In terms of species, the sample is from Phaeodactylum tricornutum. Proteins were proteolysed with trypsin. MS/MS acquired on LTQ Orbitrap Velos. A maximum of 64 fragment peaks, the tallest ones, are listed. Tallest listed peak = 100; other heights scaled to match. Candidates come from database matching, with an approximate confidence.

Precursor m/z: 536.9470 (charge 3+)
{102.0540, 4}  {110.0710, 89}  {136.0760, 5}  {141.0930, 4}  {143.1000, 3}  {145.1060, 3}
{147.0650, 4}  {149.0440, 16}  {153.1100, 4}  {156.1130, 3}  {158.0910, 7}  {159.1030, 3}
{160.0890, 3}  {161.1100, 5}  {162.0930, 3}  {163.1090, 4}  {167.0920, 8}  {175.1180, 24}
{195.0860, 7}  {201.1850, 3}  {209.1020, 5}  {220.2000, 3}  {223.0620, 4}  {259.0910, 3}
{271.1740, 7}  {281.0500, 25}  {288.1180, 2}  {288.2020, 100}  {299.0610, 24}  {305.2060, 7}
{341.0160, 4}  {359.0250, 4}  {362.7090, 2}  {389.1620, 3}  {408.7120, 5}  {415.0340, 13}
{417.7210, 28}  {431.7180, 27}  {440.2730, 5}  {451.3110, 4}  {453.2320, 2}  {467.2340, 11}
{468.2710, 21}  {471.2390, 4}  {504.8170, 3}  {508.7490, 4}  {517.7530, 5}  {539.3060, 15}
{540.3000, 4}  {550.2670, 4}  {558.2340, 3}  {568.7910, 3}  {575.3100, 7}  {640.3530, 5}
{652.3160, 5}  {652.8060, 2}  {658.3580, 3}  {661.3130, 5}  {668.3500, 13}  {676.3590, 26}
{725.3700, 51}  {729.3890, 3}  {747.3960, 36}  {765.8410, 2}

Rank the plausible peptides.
{"(itraq8)-YAEGHATTADIR": 0.99}

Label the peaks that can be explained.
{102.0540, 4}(imm E)  {110.0710, 89}(imm H)  {136.0760, 5}(imm Y)  {141.0930, 4}(?)  {143.1000, 3}(?)  {145.1060, 3}(?)
{147.0650, 4}(?)  {149.0440, 16}(?)  {153.1100, 4}(?)  {156.1130, 3}(?)  {158.0910, 7}(y1-NH3+)  {159.1030, 3}(?)
{160.0890, 3}(?)  {161.1100, 5}(?)  {162.0930, 3}(?)  {163.1090, 4}(?)  {167.0920, 8}(GH-CO internal)  {175.1180, 24}(y1+)
{195.0860, 7}(GH internal)  {201.1850, 3}(?)  {209.1020, 5}(HA internal)  {220.2000, 3}(?)  {223.0620, 4}(?)  {259.0910, 3}(?)
{271.1740, 7}(y2-NH3+)  {281.0500, 25}(?)  {288.1180, 2}(TAD internal)  {288.2020, 100}(y2+)  {299.0610, 24}(?)  {305.2060, 7}(?)
{341.0160, 4}(?)  {359.0250, 4}(?)  {362.7090, 2}(?)  {389.1620, 3}(TTAD internal)  {408.7120, 5}(?)  {415.0340, 13}(?)
{417.7210, 28}(?)  {431.7180, 27}(b5++)  {440.2730, 5}(a1+)  {451.3110, 4}(?)  {453.2320, 2}(?)  {467.2340, 11}(b6++)
{468.2710, 21}(b1+)  {471.2390, 4}(y9++)  {504.8170, 3}(?)  {508.7490, 4}(b7-H2O++)  {517.7530, 5}(b7++)  {539.3060, 15}(b2+)
{540.3000, 4}(?)  {550.2670, 4}(?)  {558.2340, 3}(?)  {568.7910, 3}(?)  {575.3100, 7}(y5+)  {640.3530, 5}(a3+)
{652.3160, 5}(b10-H2O++)  {652.8060, 2}(?)  {658.3580, 3}(?)  {661.3130, 5}(b10++)  {668.3500, 13}(b3+)  {676.3590, 26}(y6+)
{725.3700, 51}(b4+)  {729.3890, 3}(y7-H2O+)  {747.3960, 36}(y7+)  {765.8410, 2}(?)

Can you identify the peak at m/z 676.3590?
Ion y6+ is the peak at m/z 676.3590: the last 6 residues (TTADIR), charge 1+.

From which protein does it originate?
succinate dehydrogenase (PTTT1_LOCUS43282, A0A8J9SUC5), residues 144 to 155.

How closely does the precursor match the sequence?
-1.2 ppm, based on a calculated m/z of 536.9476.

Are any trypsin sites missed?
There are none.